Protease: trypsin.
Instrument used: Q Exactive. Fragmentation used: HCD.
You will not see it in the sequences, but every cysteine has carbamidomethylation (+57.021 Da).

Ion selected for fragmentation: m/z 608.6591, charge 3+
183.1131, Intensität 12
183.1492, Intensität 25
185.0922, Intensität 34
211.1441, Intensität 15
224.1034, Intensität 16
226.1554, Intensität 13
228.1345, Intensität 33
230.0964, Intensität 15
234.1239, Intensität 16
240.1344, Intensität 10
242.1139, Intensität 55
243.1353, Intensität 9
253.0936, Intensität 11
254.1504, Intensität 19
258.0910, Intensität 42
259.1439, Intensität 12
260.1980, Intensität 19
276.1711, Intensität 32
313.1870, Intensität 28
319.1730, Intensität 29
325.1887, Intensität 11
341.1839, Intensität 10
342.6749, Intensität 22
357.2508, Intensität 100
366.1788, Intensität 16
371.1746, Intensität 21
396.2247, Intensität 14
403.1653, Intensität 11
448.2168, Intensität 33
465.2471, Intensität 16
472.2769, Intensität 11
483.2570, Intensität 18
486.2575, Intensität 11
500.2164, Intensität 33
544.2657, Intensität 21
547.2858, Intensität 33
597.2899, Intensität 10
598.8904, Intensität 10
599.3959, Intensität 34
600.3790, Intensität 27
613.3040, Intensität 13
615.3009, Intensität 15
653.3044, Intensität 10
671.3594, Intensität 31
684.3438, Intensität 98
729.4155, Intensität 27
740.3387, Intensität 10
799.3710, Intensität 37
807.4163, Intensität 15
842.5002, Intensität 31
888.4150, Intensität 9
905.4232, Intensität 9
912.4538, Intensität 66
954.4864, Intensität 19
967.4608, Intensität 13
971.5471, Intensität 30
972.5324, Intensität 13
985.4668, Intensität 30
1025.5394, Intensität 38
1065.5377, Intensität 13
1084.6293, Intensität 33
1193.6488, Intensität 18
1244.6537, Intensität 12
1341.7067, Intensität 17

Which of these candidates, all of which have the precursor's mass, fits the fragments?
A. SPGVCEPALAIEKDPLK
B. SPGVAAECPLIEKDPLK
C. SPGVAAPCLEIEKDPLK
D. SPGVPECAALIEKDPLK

Option C, SPGVAAPCLEIEKDPLK. For the b and y ions, the match counts are 9 for A, 12 for B, 16 for C and 9 for D.

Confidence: 0.99
Ions assigned:
357.2508 → y3
242.1139 → b3
185.0922 → b2
228.1345 → int GVA
500.2164 → int PCLE
1084.6293 → y9
842.5002 → y7
671.3594 → y11^2
971.5471 → y8
313.1870 → a4
729.4155 → y6
600.3790 → y5
371.1746 → int PCL
254.1504 → int PGV
260.1980 → y2
483.2570 → b6
1341.7067 → y11
465.2471 → b6-18
224.1034 → b3-18
396.2247 → int PGVAA
613.3040 → int PCLEI
1244.6537 → y10
486.2575 → int IEKD
472.2769 → y4
403.1653 → int CLE
325.1887 → int PGVA
341.1839 → b4
240.1344 → int AAP
740.3387 → b8